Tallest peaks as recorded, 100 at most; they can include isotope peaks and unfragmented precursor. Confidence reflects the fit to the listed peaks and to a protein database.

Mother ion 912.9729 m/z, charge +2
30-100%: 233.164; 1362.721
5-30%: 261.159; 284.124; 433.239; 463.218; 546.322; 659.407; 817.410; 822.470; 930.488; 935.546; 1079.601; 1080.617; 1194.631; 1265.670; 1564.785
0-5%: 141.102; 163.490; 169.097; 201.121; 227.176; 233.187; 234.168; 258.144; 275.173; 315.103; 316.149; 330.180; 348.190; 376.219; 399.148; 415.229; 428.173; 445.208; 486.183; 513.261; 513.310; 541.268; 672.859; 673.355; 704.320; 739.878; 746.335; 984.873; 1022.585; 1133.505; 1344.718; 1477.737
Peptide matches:
  FLSDPADGSLYILGTQK	0.99
Mods: none; Elemental formula: C83H129N19O27; Calculated mass: 1823.9305 Da; Precursor error: +0.4 ppm; Cleavages seen: 14 of 16; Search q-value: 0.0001; Source protein: Serine/threonine-protein kinase/endoribonuclease IRE2 (ERN2, Q76MJ5); Position in protein: 81-97; Protein's organism: Homo sapiens; Specificity: one end was not made by the enzyme
Fragment matches: 141.102 [int PA-CO], 169.097 [int PA], 201.121 [int LS], 227.176 [int IL], 233.164 [a2], 234.168 [a2 isotope], 258.144 [y2-NH3], 261.159 [b2], 275.173 [y2], 284.124 [int DPA], 316.149 [int LSD], 330.180 [b3-H2O], 348.190 [b3], 376.219 [y3], 399.148 [int DPAD], 415.229 [y4-H2O], 428.173 [int PADGS], 433.239 [y4], 445.208 [b4-H2O], 463.218 [b4], 546.322 [y5], 659.407 [y6], 672.859 [y13-H2O++], 673.355 [y13-H2O++ isotope], 746.335 [b7], 822.470 [y7], 935.546 [y8], 1022.585 [y9], 1079.601 [y10], 1194.631 [y11], 1265.670 [y12], 1344.718 [y13-H2O], 1362.721 [y13], 1477.737 [y14], 1564.785 [y15]

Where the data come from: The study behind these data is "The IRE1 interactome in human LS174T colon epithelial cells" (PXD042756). Source organism: Homo sapiens. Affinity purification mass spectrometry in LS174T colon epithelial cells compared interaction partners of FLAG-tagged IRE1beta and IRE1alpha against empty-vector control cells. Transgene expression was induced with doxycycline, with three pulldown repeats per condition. Experimental condition: strain: LS174T; material: colon epithelial cell line. The enzyme used for digestion was trypsin. Spectra were acquired on Q Exactive. Charge deconvolution was applied to those fragments whose charge was readable.